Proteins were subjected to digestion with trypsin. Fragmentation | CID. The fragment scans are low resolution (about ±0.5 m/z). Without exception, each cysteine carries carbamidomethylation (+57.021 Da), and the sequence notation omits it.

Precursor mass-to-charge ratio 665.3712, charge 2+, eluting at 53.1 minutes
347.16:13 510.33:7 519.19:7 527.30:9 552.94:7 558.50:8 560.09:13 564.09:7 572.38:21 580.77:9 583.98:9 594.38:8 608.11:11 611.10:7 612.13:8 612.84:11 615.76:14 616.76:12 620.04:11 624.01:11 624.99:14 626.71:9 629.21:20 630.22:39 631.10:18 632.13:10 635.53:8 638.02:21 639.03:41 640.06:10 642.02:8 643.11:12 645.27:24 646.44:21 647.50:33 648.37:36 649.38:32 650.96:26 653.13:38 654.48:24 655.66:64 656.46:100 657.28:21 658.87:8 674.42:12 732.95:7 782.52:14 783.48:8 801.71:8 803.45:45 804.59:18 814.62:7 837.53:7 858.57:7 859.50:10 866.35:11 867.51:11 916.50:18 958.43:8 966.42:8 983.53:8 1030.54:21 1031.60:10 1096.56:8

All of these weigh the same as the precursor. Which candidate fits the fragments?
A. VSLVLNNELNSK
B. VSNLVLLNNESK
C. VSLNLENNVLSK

Candidate C, VSLNLENNVLSK. b and y ion matches: 5 for A, 5 for B and 12 for C.

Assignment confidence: secure
Peak identities: 347.16: y3, 674.42: y6, 803.45: y7, 916.50: y8, 1030.54: y9, 572.38: y10^2+, 527.30: b5, 983.53: b9, 1096.56: b10, 510.33: b5-17, 866.35: b8-18, 966.42: b9-17, 656.46: precursor-18^2+, 804.59: y7 iso1, 1031.60: y9 iso1